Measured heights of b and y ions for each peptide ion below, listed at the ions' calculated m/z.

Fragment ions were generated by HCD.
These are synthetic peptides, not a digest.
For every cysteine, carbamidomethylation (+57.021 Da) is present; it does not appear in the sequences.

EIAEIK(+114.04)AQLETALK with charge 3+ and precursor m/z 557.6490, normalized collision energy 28
147.113	150	y1
243.134	280	b2
260.197	100	y2
314.171	230	b3
331.234	60	y3
337.708	60	y6²⁺
401.737	50	y7²⁺
432.282	300	y4
437.256	50	y8²⁺
443.214	80	b4
499.269	10	b8²⁺
556.298	230	b5
558.325	939	y9²⁺
561.324	649	y5
614.867	999	y10²⁺
674.408	989	y6
679.388	150	y11²⁺
714.906	879	y12²⁺
771.448	40	y13²⁺
798.436	20	b6
802.467	420	y7
869.473	30	b7
873.504	659	y8
997.531	20	b8
1115.642	130	y9
1228.726	20	y10

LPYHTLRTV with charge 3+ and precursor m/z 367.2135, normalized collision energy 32
110.071	599	Imm-H
118.086	50	y1
219.134	40	y2
363.716	619	y6²⁺
375.235	90	y3
445.248	150	y7²⁺
488.319	290	y4
493.775	110	y8²⁺
589.367	999	y5
726.426	719	y6
889.489	250	y7

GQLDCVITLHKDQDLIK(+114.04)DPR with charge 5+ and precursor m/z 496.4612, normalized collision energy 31
175.119	60	y1
186.087	180	b2
272.172	999	y2
299.171	20	b3
315.172	10	y4²⁺
387.199	20	y3
414.198	20	b4
493.595	10	y11³⁺
564.972	20	y13³⁺
574.229	30	b5
602.667	20	y14³⁺
629.337	100	y4
671.360	20	y10²⁺
673.297	20	b6
689.034	10	y16³⁺
727.376	10	y17³⁺
739.889	60	y11²⁺
742.421	50	y5
796.431	10	y12²⁺
846.955	20	y13²⁺
855.505	10	y6
903.497	20	y14²⁺

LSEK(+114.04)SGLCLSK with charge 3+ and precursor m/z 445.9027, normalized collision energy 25
147.113	90	y1
201.123	250	b2
234.145	270	y2
254.133	90	y4²⁺
286.656	70	b4²⁺
310.675	60	y5²⁺
330.172	80	b5²⁺
339.186	30	y6²⁺
347.229	190	y3
358.682	30	b6²⁺
382.702	40	y7²⁺
415.224	40	b7²⁺
495.240	20	b8²⁺
503.771	390	y8²⁺
507.260	719	y4
568.292	200	y9²⁺
572.304	40	b4
611.808	999	y10²⁺
620.344	180	y5
659.336	40	b5
677.365	360	y6
716.357	110	b6
764.397	450	y7
829.441	40	b7
989.472	30	b8
1006.535	40	y8